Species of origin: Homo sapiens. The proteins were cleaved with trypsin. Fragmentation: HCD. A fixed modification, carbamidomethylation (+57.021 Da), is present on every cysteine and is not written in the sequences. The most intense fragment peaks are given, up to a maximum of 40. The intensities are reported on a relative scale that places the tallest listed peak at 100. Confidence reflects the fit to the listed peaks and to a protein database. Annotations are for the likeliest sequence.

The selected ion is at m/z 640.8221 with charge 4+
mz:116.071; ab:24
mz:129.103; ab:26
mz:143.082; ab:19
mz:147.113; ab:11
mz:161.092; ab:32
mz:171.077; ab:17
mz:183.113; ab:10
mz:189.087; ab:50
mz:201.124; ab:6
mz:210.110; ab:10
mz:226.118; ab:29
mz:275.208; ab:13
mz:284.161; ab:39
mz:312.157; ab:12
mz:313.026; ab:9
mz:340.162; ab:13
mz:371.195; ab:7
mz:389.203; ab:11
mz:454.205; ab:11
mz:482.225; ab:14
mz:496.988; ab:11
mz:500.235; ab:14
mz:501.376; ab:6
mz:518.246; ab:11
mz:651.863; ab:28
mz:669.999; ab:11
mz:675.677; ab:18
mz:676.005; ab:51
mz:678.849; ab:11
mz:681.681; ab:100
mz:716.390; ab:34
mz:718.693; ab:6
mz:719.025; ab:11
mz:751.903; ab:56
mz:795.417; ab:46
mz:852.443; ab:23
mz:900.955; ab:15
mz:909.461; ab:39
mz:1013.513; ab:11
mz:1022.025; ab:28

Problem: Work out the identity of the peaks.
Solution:
129.103 → y1-H2O
147.113 → y1
161.092 → a2
171.077 → b2-H2O
183.113 → internal-LS-H2O
189.087 → b2
201.124 → internal-LS
226.118 → internal-PQ
275.208 → y2
284.161 → b3-H2O
340.162 → internal-PQN
371.195 → b4-H2O
389.203 → b4
454.205 → internal-PQNN
500.235 → b5-H2O
501.376 → y4
518.246 → b5
651.863 → y11++
681.681 → y18+++
716.390 → y12++
751.903 → y13++
795.417 → y14++
852.443 → y15++
900.955 → y16-NH3++
909.461 → y16++
1013.513 → y18-NH3++
1022.025 → y18++

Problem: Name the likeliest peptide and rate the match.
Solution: {"STLSEPQNNSAEGNSHKYDILKK": "very high, 99%"}

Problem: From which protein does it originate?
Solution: Zinc finger protein 302 (ZNF302, Q9NR11), residues 211 to 233.

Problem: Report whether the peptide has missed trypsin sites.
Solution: The chain stayed uncut after K17 and K22, which makes 2.